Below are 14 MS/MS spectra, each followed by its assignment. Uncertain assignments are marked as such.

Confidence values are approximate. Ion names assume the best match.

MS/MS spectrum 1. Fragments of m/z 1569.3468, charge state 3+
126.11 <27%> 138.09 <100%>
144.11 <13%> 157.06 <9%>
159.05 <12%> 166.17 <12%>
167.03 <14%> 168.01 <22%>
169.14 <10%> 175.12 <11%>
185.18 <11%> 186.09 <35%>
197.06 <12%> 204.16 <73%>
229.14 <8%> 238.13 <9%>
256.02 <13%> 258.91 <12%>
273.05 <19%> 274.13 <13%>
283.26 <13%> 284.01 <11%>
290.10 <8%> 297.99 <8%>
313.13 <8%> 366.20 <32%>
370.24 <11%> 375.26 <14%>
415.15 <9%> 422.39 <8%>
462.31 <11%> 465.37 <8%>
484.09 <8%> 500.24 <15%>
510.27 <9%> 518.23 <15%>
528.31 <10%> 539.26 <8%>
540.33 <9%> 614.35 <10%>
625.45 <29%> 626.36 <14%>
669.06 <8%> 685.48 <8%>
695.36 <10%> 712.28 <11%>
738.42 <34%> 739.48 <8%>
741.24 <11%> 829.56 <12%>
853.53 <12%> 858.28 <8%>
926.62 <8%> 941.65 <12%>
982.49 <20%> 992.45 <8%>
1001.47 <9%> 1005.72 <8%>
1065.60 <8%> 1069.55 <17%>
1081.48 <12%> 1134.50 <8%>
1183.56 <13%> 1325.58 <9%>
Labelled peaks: none made
Potential peptides: not identified

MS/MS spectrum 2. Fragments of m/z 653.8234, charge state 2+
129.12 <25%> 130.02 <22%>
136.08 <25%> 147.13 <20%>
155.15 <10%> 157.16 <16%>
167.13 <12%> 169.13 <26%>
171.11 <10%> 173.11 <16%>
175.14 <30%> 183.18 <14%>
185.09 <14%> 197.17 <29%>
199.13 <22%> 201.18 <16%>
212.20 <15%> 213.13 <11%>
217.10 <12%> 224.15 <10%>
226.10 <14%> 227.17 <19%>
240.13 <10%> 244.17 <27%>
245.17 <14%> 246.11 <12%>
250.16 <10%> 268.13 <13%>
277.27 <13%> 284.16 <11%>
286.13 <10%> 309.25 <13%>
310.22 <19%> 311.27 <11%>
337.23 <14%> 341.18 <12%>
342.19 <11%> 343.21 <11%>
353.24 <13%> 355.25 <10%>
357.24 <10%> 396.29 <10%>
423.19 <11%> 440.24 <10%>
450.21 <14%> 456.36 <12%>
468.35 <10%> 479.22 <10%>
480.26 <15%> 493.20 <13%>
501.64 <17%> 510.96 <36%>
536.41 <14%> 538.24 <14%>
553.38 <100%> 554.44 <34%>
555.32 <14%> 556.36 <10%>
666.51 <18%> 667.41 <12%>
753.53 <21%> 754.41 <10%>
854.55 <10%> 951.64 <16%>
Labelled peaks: y1+ 175.14, y4+ 456.36, y5+ 553.38, y6+ 666.51, y7+ 753.53, y8+ 854.55, y9+ 951.64, y1-H2O+ 157.16, y5-NH3+ 536.41, y10-H3PO4++ 510.96, b2-H2O+ 171.11, b4-H3PO4+ 355.25, y5+ isotope 554.44
Potential peptides:
1) TSS(+79.97)PTSLPPLAR, 0.70
2) TS(+79.97)SPTSLPPLAR, 0.15
3) T(+79.97)SSPTSLPPLAR, 0.10
Positional isomers that this scan does not fully resolve.

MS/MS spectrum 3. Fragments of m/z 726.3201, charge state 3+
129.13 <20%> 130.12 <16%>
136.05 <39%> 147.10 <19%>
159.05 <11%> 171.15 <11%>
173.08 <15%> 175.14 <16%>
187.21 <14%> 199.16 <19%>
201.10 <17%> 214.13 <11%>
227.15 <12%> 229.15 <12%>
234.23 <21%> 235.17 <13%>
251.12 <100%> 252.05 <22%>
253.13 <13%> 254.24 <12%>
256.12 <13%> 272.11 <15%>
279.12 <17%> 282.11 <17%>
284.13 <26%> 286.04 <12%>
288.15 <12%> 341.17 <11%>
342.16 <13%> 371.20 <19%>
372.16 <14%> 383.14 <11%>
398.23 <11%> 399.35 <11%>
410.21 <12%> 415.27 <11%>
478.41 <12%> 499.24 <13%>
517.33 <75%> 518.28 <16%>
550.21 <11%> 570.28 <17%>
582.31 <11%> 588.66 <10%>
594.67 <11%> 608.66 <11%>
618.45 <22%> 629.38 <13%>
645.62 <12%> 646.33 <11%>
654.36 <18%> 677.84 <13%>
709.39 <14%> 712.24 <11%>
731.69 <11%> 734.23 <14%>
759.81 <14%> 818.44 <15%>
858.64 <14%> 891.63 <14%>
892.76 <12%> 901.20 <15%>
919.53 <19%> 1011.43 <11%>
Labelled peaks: y1+ 147.10, y2+ 234.23, y5+ 517.33, y6+ 618.45, y8+ 818.44, y9+ 919.53, b2+ 279.12, y1-H2O+ 129.13, a2+ 251.12, Imm-Y 136.05, y5+ isotope 518.28
Potential peptides:
1) DYGEELRS(+79.97)PMTSLTPGESK, 0.95

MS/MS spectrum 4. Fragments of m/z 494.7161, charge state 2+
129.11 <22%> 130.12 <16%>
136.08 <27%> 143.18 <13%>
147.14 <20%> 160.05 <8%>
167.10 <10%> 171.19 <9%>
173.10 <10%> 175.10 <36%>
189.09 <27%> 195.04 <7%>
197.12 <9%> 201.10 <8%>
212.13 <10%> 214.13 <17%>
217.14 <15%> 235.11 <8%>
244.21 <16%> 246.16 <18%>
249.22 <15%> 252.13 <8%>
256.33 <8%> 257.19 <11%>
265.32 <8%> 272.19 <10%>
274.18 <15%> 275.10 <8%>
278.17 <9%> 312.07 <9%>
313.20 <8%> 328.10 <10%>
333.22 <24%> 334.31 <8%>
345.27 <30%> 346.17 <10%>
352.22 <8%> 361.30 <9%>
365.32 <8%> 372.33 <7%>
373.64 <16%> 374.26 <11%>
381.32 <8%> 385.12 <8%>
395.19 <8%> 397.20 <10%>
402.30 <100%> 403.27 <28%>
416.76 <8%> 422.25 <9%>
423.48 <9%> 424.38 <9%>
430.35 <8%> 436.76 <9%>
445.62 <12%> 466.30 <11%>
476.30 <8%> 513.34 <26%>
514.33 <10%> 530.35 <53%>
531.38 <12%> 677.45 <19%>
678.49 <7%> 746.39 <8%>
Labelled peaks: y1+ 175.10, y3+ 402.30, y4+ 530.35, y2-NH3+ 272.19, y6-H3PO4+ 746.39, b3-H2O+ 274.18, b4-H3PO4+ 361.30, y3+ isotope 403.27, y4+ isotope 531.38
Potential peptides:
1) GSFS(+79.97)QINR, 0.80
2) GS(+79.97)FSQINR, 0.15
Positional isomers that this scan does not fully resolve.

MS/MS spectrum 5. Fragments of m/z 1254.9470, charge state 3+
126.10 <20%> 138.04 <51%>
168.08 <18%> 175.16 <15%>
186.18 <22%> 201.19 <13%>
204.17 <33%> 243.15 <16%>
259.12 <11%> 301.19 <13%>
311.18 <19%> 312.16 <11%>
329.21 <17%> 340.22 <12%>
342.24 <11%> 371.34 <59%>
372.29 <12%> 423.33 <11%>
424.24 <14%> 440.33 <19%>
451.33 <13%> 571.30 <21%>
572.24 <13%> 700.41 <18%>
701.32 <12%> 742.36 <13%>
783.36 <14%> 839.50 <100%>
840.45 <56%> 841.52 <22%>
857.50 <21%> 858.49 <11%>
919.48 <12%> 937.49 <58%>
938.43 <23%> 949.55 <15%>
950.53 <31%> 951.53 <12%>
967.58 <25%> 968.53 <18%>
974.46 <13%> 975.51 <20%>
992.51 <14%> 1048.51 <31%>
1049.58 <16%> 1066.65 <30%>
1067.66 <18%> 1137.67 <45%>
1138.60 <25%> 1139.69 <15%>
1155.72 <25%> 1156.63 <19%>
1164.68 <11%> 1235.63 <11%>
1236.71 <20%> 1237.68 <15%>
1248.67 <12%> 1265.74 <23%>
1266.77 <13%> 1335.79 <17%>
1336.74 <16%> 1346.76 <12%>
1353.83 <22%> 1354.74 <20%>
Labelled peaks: none made
Potential peptides: no confident match

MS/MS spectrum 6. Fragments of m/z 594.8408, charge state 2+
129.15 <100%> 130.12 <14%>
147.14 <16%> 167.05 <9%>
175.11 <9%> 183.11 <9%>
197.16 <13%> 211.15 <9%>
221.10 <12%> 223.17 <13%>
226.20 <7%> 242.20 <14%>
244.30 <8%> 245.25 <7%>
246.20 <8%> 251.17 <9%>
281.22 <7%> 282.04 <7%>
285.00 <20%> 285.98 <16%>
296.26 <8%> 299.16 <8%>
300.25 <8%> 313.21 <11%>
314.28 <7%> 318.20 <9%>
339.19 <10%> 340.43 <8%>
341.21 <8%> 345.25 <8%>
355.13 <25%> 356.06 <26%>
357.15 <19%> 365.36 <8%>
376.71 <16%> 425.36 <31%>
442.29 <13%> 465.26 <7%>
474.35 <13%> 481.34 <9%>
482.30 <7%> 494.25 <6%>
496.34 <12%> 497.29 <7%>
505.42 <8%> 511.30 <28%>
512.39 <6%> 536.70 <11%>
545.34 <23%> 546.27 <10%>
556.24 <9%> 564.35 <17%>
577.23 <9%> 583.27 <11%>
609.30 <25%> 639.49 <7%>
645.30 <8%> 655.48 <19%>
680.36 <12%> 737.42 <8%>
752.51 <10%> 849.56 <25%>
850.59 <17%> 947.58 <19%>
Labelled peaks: y1+ 147.14, y3+ 345.25, y5+ 609.30, y6+ 737.42, y8+ 947.58, y8++ 474.35, b2+ 242.20, b3+ 339.19, y1-H2O+ 129.15, y4-H2O+ 494.25, y5-H3PO4+ 511.30, y6-H3PO4+ 639.49, y7-H3PO4+ 752.51, y8-H3PO4+ 849.56, y8-H3PO4++ 425.36, y8-H2O++ 465.26, y5-H3PO4+ isotope 512.39
Potential peptides:
1) KIPLKPS(+79.97)PTK, 0.90
2) KIPLKPSPT(+79.97)K, 0.10
Positional isomers that this scan does not fully resolve.

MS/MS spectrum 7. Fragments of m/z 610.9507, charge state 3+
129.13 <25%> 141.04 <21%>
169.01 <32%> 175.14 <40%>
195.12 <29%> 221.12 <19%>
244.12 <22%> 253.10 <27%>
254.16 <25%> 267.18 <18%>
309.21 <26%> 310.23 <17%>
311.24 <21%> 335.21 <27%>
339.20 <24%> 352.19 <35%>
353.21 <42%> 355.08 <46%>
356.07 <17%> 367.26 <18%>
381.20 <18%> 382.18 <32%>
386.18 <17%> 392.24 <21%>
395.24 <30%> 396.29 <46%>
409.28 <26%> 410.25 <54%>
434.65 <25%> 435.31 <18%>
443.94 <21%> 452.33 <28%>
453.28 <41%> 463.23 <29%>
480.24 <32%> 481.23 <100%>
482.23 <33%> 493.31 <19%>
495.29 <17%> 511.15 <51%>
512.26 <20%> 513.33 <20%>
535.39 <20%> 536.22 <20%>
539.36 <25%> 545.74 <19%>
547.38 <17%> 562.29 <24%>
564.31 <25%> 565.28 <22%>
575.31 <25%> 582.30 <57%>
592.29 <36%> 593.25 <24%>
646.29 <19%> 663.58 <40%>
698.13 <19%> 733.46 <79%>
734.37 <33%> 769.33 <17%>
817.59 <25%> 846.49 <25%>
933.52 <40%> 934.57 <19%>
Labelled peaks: y1+ 175.14, y5+ 575.31, y6+ 646.29, y7+ 733.46, y8+ 846.49, y9+ 933.52, y12+++ 410.25, y13++ 663.58, b4+ 339.20, b10++ 493.31, y14-H3PO4++ 698.13, b7-H3PO4+ 592.29, a2+ 169.01, y7+ isotope 734.37, y9+ isotope 934.57
Potential peptides:
1) VPAAS(+79.97)PSAHSISASTPDR, 0.90
2) VPAASPS(+79.97)AHSISASTPDR, 0.05
Positional isomers that this scan does not fully resolve.

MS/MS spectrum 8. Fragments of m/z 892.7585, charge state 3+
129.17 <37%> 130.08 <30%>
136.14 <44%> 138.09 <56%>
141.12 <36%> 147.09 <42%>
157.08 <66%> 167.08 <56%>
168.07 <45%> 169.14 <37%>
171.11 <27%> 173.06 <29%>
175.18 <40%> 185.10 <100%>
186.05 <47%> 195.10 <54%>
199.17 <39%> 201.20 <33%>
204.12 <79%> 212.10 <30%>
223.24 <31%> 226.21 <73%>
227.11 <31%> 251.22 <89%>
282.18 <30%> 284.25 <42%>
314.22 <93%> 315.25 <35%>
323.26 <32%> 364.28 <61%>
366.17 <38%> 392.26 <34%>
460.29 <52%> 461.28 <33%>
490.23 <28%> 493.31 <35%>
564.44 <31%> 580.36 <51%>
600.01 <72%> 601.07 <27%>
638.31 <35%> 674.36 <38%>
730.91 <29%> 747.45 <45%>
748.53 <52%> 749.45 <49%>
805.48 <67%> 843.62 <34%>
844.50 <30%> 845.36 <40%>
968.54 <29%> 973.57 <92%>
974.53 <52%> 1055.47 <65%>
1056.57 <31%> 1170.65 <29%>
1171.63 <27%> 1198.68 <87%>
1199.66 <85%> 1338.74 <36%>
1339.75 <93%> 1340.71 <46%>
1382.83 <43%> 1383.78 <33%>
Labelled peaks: y1+ 175.18, y3+ 460.29, y5+ 674.36, y7+ 845.36, y9+ 973.57, y11+ 1198.68, y11++ 600.01, y13+ 1382.83, b2+ 251.22, b3+ 364.28, b4+ 493.31, b5+ 580.36, b7+ 805.48, b13-H2O++ 730.91, a2+ 223.24, y9+ isotope 974.53, y13+ isotope 1383.78
Potential peptides:
1) LHLESPQPS(+79.97)PQPSPQGAGNVDVWR, 0.70
2) LHLESPQPSPQPS(+79.97)PQGAGNVDVWR, 0.30
Positional isomers that this scan does not fully resolve.

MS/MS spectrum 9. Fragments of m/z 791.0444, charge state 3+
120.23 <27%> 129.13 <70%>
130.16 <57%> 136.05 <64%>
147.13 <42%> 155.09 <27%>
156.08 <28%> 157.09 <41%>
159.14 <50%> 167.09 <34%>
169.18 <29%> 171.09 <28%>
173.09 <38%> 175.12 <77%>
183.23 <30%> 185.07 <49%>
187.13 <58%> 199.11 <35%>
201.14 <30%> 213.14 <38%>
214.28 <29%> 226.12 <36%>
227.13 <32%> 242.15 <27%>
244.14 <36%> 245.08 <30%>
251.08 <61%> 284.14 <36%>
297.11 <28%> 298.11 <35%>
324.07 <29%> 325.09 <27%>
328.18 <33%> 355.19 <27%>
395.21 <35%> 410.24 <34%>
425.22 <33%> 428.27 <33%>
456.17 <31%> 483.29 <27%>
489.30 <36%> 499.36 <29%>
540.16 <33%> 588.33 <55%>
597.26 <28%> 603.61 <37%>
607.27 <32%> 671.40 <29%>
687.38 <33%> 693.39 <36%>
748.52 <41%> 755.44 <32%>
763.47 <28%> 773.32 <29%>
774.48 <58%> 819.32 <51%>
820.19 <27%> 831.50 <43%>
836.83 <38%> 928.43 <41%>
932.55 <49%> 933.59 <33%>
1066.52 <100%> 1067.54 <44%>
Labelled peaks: none made
Potential peptides: unidentified

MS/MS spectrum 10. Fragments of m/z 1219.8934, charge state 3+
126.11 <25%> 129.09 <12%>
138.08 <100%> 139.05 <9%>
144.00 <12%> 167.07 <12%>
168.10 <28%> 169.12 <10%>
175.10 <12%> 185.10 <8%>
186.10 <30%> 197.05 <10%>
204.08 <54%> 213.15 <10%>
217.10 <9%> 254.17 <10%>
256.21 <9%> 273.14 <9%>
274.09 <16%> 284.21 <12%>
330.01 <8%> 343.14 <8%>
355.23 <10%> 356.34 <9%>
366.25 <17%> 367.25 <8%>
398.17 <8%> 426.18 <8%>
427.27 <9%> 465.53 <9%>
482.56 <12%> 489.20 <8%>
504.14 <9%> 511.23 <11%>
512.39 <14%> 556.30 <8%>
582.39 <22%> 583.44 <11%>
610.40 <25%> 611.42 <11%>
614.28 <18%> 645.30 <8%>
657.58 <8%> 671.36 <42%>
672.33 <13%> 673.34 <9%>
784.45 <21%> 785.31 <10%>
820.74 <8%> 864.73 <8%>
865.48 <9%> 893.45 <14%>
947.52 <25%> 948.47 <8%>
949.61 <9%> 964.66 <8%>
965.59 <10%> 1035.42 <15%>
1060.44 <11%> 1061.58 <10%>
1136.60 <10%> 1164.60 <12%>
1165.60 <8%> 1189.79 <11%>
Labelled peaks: none made
Potential peptides: no confident match

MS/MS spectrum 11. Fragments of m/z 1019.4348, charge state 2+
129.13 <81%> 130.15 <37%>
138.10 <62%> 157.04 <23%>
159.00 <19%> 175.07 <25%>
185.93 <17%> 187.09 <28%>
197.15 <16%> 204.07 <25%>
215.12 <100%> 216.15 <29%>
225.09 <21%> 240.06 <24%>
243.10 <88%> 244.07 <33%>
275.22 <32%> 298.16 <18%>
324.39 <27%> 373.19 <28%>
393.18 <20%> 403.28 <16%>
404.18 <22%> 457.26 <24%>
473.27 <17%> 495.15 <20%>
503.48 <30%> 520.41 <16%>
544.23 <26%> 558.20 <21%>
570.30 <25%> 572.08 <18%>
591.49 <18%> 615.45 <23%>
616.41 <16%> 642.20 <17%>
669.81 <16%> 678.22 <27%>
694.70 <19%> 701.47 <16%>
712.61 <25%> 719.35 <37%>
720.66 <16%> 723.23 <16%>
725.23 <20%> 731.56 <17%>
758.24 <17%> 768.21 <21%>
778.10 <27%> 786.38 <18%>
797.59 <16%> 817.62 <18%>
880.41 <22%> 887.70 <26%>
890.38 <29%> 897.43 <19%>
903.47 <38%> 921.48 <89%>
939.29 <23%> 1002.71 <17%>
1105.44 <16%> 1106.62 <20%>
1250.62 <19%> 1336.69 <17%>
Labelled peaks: none made
Potential peptides: unknown

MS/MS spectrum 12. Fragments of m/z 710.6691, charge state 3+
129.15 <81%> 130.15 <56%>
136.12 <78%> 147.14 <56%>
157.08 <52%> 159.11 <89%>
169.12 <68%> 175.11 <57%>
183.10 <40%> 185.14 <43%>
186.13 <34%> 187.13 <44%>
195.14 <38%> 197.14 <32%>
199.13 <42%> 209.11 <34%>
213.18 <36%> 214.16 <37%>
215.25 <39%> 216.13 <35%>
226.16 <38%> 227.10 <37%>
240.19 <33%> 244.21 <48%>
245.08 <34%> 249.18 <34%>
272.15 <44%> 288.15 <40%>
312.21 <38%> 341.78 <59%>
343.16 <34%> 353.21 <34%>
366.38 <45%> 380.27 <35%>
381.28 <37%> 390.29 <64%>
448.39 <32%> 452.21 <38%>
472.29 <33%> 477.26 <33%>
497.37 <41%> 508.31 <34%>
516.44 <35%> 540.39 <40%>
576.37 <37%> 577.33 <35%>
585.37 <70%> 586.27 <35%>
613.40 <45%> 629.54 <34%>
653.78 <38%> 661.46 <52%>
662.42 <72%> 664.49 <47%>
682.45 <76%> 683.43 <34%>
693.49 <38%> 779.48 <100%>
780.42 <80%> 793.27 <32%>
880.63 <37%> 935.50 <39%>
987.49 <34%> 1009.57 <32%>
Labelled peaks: y1+ 175.11, y2+ 272.15, y5+ 585.37, y6+ 682.45, y7+ 779.48, y9+ 1009.57, b3+ 353.21, b9+ 935.50, Imm-W 159.11, y5+ isotope 586.27
Potential peptides:
1) KGS(+79.97)PVSEIGWETPPPESPR, 0.75
2) KGSPVS(+79.97)EIGWETPPPESPR, 0.20
Positional isomers that this scan does not fully resolve.

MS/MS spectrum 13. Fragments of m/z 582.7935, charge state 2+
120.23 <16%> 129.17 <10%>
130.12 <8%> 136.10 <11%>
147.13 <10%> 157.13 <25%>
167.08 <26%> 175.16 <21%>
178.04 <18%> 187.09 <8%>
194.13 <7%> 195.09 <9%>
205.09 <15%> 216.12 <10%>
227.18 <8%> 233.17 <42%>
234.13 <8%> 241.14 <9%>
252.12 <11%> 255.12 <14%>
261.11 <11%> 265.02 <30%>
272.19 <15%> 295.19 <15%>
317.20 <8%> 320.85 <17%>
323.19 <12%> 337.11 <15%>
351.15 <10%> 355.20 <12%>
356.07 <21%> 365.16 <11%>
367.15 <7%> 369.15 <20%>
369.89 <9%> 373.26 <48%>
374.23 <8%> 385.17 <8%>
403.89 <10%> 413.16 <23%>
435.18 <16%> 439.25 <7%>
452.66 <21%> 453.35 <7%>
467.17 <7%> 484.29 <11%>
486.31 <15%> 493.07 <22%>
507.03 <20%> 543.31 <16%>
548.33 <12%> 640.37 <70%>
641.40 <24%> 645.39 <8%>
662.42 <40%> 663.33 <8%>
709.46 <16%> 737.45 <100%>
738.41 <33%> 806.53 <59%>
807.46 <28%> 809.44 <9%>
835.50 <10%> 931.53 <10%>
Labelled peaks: y1+ 175.16, y3+ 373.26, y4+ 486.31, y5+ 543.31, y5++ 272.19, y6+ 640.37, y6++ 320.85, b2+ 261.11, y1-H2O+ 157.13, y7-H3PO4+ 709.46, y8-H3PO4+ 806.53, a2+ 233.17, y3-H2O+ or y7-H3PO4++ 355.20, Imm-F 120.23, y3+ isotope 374.23, y6+ isotope 641.40
Potential peptides:
1) LFPS(+79.97)PGLPTR, 0.99

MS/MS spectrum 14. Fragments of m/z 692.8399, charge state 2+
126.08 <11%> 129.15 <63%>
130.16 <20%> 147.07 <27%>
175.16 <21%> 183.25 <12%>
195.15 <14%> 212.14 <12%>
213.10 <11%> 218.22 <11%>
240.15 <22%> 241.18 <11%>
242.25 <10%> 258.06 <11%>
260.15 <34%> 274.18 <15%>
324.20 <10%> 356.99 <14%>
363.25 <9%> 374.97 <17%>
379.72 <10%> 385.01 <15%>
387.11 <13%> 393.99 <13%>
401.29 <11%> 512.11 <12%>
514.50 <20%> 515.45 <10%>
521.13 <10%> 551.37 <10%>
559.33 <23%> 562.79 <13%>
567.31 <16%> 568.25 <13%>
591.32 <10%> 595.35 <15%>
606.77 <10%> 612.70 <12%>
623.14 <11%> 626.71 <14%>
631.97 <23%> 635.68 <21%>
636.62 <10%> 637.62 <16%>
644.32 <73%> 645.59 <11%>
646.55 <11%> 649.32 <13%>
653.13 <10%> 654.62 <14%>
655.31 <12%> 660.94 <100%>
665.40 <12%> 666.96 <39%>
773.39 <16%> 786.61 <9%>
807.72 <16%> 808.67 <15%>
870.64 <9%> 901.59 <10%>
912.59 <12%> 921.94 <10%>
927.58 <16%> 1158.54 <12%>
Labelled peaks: y1+ 147.07, y2+ 260.15, y5+ 591.32, y6++ 379.72, b2+ 258.06, y1-H2O+ 129.15, y7-H3PO4+ 773.39, y8-H3PO4+ 901.59, y10-H3PO4+ 1158.54, b2-H2O+ 240.15, b8-H3PO4+ 912.59, b4+ or b9-H3PO4++ 514.50, precursor-H3PO4++ 644.32
Potential peptides:
1) KEQKLS(+79.97)TDDLK, 0.85
2) KEQKLST(+79.97)DDLK, 0.10
Positional isomers that this scan does not fully resolve.

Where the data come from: The sample analysed here came from Mus musculus. Measured on Orbitrap Fusion Lumos. Fragments were measured at unit resolution, so match them within 0.5 m/z.